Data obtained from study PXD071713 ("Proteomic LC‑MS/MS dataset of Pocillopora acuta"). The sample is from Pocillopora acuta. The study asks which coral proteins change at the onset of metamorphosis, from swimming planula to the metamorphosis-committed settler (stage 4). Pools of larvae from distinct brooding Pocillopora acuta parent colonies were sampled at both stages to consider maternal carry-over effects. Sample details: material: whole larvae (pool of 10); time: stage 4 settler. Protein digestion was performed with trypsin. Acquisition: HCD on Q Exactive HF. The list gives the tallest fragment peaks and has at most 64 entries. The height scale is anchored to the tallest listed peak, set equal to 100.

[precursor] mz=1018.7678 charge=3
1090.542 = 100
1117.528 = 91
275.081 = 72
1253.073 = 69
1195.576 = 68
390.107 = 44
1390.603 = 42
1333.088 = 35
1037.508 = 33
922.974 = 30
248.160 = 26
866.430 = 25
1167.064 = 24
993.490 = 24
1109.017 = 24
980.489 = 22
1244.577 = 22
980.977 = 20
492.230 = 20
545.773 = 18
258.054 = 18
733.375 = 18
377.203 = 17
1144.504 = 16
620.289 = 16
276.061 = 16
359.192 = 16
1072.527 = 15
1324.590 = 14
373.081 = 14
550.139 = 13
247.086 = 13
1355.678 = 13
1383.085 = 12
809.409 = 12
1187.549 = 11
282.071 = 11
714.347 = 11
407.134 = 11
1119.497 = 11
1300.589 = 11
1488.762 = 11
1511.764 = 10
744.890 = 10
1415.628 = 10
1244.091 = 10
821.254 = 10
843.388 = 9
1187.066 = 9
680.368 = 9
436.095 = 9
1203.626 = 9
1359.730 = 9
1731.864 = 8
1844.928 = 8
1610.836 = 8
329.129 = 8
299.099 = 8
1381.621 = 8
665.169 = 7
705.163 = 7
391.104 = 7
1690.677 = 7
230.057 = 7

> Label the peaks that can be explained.
| m/z | ion |
|---|---|
| 248.160 | y(2) |
| 377.203 | y(3) |
| 492.230 | y(4) |
| 620.289 | y(5) |
| 733.375 | y(6) |
| 993.490 | y(8) |
| 1090.542 | y(9) |
| 545.773 | y(9)^2 |
| 1203.626 | y(10) |
| 1359.730 | y(11) |
| 680.368 | y(11)^2 |
| 1488.762 | y(12) |
| 744.890 | y(12)^2 |
| 809.409 | y(13)^2 |
| 1731.864 | y(14) |
| 866.430 | y(14)^2 |
| 1844.928 | y(15) |
| 922.974 | y(15)^2 |
| 980.489 | y(16)^2 |
| 1037.508 | y(17)^2 |
| 1117.528 | y(18)^2 |
| 1167.064 | y(19)^2 |
| 1195.576 | y(20)^2 |
| 1253.073 | y(21)^2 |
| 1333.088 | y(22)^2 |
| 1390.603 | y(23)^2 |
| 275.081 | b(2) |
| 390.107 | b(3) |
| 550.139 | b(4) |
| 665.169 | b(5) |
| 821.254 | b(7) |
| 359.192 | y(3)-H2O |
| 1072.527 | y(9)-H2O |
| 1109.017 | y(18)-NH3^2 |
| 1187.066 | y(20)-NH3^2 |
| 1244.091 | y(21)-H2O^2 |
| 1244.577 | y(21)-NH3^2 |
| 1324.590 | y(22)-NH3^2 |
| 1381.621 | y(23)-H2O^2 |
| 258.054 | b(2)-NH3 |
| 373.081 | b(3)-NH3 |
| 705.163 | b(6)-NH3 |
| 247.086 | a(2) |
| 436.095 | C[+57.0215]DC[+57.0215] internal |
| 714.347 | PPYLQD internal |

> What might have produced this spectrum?
NC[+57.0215]DC[+57.0215]N[+0.9840]GVC[+57.0215]NDLNEERLPPYLQDETK
Probability correct: 99%

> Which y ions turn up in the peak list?
y2, y3, y4, y5, y6, y8, y9, y10, y11, y12, y13, y14, y15, y16, y17, y18, y19, y20, y21, y22 and y23.

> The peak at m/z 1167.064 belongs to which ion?
m/z 1167.064 represents y(19)^2, namely the last 19 residues (VCNDLNEERLPPYLQDETK), charge 2+.

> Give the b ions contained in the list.
b2, b3, b4, b5 and b7.

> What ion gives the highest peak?
The peak at m/z 1090.542 is y(9): the last 9 residues (PPYLQDETK), charge 1+.